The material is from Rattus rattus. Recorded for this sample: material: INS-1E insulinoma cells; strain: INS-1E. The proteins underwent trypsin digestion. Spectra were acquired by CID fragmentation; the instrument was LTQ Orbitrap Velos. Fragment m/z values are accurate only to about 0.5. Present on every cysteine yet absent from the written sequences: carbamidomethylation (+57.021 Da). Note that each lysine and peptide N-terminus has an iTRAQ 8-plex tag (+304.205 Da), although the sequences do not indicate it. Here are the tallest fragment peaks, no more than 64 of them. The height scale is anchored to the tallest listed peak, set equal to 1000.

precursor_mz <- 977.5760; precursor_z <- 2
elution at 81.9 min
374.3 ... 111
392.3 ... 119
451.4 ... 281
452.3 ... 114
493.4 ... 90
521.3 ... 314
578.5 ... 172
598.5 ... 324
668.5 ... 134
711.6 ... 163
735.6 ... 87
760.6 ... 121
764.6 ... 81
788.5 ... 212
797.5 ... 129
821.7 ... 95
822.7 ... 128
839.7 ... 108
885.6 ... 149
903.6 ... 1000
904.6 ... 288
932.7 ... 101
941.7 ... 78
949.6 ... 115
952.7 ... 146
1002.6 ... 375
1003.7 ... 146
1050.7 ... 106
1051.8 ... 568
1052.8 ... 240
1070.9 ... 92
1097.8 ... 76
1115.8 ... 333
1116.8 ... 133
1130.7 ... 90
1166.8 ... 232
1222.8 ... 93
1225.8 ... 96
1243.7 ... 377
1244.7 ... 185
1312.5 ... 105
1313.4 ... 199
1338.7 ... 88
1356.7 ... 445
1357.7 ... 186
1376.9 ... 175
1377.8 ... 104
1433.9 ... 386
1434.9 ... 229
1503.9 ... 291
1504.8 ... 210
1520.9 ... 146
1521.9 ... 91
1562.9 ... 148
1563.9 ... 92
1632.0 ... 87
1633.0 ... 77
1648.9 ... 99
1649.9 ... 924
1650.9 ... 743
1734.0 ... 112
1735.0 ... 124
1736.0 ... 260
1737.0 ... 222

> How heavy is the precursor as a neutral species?
Multiplying (m/z − 1.00728) by 2 gives a neutral mass of 1953.137 Da.

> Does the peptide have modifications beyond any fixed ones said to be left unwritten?
No modifications to list.

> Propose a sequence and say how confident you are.
SEGPIDVLQIFK (confidence 0.99)

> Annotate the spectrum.
y1 at 451.4; y2 at 598.5; y3 at 711.6; y4 at 839.7; y5 at 952.7; y6 at 1051.8; y7 at 1166.8; y9 at 1376.9; y10 at 1433.9; y11 at 1562.9; b1 at 392.3; b2 at 521.3; b3 at 578.5; b5 at 788.5; b6 at 903.6; b7 at 1002.6; b8 at 1115.8; b9 at 1243.7; b10 at 1356.7; b11 at 1503.9; b6-H2O at 885.6; b8-H2O at 1097.8; b9-H2O at 1225.8; b10-H2O at 1338.7; a2 at 493.4; a5 at 760.6; y1 isotope at 452.3; b6 isotope at 904.6; b7 isotope at 1003.7; y6 isotope at 1052.8; b8 isotope at 1116.8; b9 isotope at 1244.7; b10 isotope at 1357.7; y9 isotope at 1377.8; y10 isotope at 1434.9; b11 isotope at 1504.8; y11 isotope at 1563.9

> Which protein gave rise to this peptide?
Poly [ADP-ribose] polymerase (Parp4, A0A096MK99, Rattus norvegicus), residues 414 to 425 (not unique: other genes encoding it, 1).